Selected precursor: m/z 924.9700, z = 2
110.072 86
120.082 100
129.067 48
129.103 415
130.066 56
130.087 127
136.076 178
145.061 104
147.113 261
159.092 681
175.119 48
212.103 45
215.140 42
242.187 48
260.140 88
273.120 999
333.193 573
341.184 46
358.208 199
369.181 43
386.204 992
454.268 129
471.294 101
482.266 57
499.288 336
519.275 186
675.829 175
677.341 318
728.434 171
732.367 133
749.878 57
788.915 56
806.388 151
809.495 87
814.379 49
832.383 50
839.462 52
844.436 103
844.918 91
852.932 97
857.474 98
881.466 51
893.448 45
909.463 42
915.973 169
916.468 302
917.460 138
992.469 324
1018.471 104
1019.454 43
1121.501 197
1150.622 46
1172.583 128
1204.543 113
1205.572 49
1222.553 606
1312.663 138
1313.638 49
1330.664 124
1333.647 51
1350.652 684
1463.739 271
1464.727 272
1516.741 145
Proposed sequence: SGQLIKTEWEGTWWK - confident, 99%
Calculated mass: 1847.9206 Da
Error: +2.6 ppm
Intensity explained: 84%
Bonds covered: 13 of 14
Protein's organism: Homo sapiens
Residues the ladder does not order: G11-T12
Assignments: 147.113 = y1+, 333.193 = y2+, 519.275 = y3+, 677.341 = y5+, 806.388 = y6+, 992.469 = y7+, 1121.501 = y8+, 1222.553 = y9+, 1350.652 = y10+, 675.829 = y10++, 1463.739 = y11+, 732.367 = y11++, 788.915 = y12++, 852.932 = y13++, 881.466 = y14++, 145.061 = b2+, 273.120 = b3+, 386.204 = b4+, 499.288 = b5+, 728.434 = b7+, 857.474 = b8+, 1172.583 = b10+, 1330.664 = b12+, 1516.741 = b13+, 129.103 = y1-H2O+, 130.087 = y1-NH3+, 1204.543 = y9-H2O+, 844.436 = y13-NH3++, 369.181 = b4-NH3+, 482.266 = b5-NH3+, 839.462 = b8-H2O+, 1312.663 = b12-H2O+, 1313.638 = b12-NH3+, 749.878 = b13-H2O++, 358.208 = a4+, 471.294 = a5+, 915.973 = prec-H2O++, 916.468 = prec-NH3++, 242.187 = IK internal, 159.092 = imm(W)

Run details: Species of origin: Homo sapiens. Digest: trypsin. Ion dissociation was performed by HCD.